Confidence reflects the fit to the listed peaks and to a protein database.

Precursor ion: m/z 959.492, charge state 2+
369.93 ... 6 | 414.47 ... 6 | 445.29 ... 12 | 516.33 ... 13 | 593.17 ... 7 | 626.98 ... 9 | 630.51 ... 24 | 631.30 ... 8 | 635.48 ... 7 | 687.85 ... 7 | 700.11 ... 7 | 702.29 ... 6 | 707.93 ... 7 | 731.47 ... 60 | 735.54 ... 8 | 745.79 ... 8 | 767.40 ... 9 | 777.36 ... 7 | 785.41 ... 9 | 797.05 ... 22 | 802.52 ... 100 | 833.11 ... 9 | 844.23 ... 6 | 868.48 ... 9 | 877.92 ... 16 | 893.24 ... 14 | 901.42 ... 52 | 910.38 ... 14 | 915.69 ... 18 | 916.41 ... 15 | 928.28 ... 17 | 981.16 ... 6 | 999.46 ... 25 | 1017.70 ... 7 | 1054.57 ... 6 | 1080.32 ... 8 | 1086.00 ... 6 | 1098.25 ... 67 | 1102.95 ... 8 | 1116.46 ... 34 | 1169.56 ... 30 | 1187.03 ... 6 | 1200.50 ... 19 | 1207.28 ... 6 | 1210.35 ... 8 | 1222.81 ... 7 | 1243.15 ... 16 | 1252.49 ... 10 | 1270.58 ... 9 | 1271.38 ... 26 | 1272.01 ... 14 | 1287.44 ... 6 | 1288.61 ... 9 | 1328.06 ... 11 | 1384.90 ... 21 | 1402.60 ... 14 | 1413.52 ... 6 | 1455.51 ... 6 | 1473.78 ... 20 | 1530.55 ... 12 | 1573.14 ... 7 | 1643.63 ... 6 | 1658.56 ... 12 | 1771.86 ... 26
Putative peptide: TEDSTIADIAVATNAGQIK [99%]
Modified residues: none
Molecular formula: C80H136N22O32
Theoretical neutral mass: 1916.9691 Da
Explained intensity: 55%
Bond coverage: 12 of 18
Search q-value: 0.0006
Residues whose order the peaks leave open: T1-T5, I6-A7, I9-A10
Assigned peaks: 445.29 (y4) | 516.33 (y5) | 630.51 (y6) | 731.47 (y7) | 785.41 (y8-NH3) | 802.52 (y8) | 833.11 (b8) | 901.42 (y9) | 928.28 (b9-H2O) | 999.46 (b10-H2O) | 1017.70 (b10) | 1116.46 (b11) | 1169.56 (b12-H2O) | 1200.50 (y12) | 1270.58 (b13-H2O) | 1288.61 (b13) | 1384.90 (y14) | 1402.60 (b14) | 1455.51 (b15-H2O) | 1473.78 (b15) | 1530.55 (b16) | 1658.56 (b17) | 1771.86 (b18)

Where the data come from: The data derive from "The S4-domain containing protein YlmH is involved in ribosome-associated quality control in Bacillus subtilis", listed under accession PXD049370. Organism(s): Bacillus subtilis subsp. subtilis str. 168. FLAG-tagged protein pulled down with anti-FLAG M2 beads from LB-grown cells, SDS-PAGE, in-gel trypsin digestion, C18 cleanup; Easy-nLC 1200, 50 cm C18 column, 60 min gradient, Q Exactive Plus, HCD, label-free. Conditions of this sample: strain: 168; material: cells; medium: LB; extract: anti-FLAG affinity pull-down, in-gel tryptic digest. The peptides result from digestion with trypsin. Acquisition was done on Q Exactive Plus. Fragment m/z values are accurate only to about 0.5.